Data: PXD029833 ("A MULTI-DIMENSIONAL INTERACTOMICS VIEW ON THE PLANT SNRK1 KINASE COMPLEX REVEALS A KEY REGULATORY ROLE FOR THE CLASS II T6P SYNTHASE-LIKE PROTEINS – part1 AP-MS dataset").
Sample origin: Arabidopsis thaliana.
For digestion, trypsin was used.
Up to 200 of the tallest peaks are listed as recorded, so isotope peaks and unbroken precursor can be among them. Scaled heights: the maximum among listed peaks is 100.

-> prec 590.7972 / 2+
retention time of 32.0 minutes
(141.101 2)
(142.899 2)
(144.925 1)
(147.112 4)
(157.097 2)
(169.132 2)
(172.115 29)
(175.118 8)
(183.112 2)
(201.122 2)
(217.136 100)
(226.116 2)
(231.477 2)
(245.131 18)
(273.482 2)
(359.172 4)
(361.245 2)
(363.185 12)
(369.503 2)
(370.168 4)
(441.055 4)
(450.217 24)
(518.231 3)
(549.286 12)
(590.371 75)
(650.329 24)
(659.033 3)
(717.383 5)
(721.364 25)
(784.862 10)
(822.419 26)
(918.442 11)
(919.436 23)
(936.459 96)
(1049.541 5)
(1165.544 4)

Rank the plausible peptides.
  MINTATVSSEK	0.99

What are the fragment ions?
- a2, 217.136
- y9, 936.459
- y8, 822.419
- y7, 721.364
- y6, 650.329
- y4, 450.217
- y9-NH3, 919.436
- b2, 245.131
- y5, 549.286
- y3, 363.185
- y9-H2O, 918.442
- y10, 1049.541
- b3, 359.172
- y1, 147.112
- internal-TV, 201.122
- internal-TV-H2O, 183.112

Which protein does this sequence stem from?
Clustered mitochondria protein (FMT, F4J5S1), residues 1352 to 1362 (shared; other genes: 5).

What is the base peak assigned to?
That's a2 at m/z 217.136, in other words the first 2 residues (MI), charge 1+, minus CO.